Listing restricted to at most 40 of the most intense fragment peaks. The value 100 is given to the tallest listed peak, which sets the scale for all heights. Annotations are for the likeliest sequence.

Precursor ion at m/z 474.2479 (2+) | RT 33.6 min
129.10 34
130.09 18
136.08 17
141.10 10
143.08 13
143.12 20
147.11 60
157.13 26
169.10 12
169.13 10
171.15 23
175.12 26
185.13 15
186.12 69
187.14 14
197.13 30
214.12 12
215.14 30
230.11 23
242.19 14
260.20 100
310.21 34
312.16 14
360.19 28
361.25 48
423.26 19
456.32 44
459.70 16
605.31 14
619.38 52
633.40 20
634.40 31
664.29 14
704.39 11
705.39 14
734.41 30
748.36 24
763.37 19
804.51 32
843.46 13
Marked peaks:
ion	m/z
y1 +K	147.11
y6	664.29
y7 +V	763.37
b2 +AL	185.13
y1-H2O	129.10
y1-NH3	130.09
y2-H2O	186.12
a2	157.13
Top hit: ALVEMAEGK
How sure: tentative
Measured neutral mass: 946.481 Da

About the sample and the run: Material from Moorella thermoacetica ATCC 39073 was analysed. Proteins extracted with 1% SDS and 8 M urea, sonicated, trypsin digested, C18 spin column cleanup; EASY-nano-LC 1200 coupled to Orbitrap Fusion Lumos, DDA, label-free. The sample: strain: ATCC 39073. Proteins were proteolysed with trypsin. Instrument = Orbitrap Fusion Lumos; fragmentation = HCD.